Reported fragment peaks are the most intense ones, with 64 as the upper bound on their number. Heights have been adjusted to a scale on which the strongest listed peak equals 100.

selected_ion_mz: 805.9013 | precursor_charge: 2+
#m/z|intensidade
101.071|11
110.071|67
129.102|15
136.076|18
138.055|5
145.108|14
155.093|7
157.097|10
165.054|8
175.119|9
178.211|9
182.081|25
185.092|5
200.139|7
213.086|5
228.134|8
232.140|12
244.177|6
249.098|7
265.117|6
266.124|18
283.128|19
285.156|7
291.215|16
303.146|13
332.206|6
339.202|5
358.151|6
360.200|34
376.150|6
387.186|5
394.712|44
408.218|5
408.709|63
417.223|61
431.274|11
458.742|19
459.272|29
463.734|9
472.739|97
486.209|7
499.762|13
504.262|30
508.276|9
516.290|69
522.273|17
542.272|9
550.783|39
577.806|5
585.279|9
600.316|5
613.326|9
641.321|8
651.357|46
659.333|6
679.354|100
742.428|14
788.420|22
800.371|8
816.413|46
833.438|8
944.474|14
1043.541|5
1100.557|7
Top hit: (+144.10)-SQVGYHQVGVETY
Match probability: 0.99
Molecular formula: C69[13C]3H107N18[15N]O23
Theoretical neutral mass: 1609.7858 Da
Mass error: +1.4 ppm
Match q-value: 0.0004
Precursor neutral mass: 1609.788 Da
Residues whose order the peaks leave open: none
Annotated peaks:
| m/z | ion |
|---|---|
| 182.081 | y1 |
| 283.128 | y2 |
| 232.140 | b1 |
| 360.200 | b2 |
| 459.272 | b3 |
| 516.290 | b4 |
| 679.354 | b5 |
| 816.413 | b6 |
| 408.709 | b6++ |
| 944.474 | b7 |
| 472.739 | b7++ |
| 1043.541 | b8 |
| 522.273 | b8++ |
| 1100.557 | b9 |
| 550.783 | b9++ |
| 600.316 | b10++ |
| 265.117 | y2-H2O |
| 463.734 | b7-H2O++ |
| 542.272 | b9-NH3++ |
| 332.206 | a2 |
| 431.274 | a3 |
| 651.357 | a5 |
| 788.420 | a6 |
| 129.102 | internal-VG-CO |
| 157.097 | internal-VG |
| 200.139 | internal-QV-CO |
| 228.134 | internal-QV |
| 266.124 | internal-HQ |
| 285.156 | internal-QVG |
| 358.151 | internal-GYH |
| 387.186 | internal-GVET |
| 486.209 | internal-GYHQ |
| 101.071 | imm Q |
| 110.071 | imm H |
| 136.076 | imm Y |
| 145.108 | tag ion |

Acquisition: This sample is of Mus musculus origin. Conditions of this sample: material: sperm; itraq mix: Cmtm4 knockout and wild type. Enzymatic digestion was performed using trypsin. For these measurements the instrument was Q Exactive.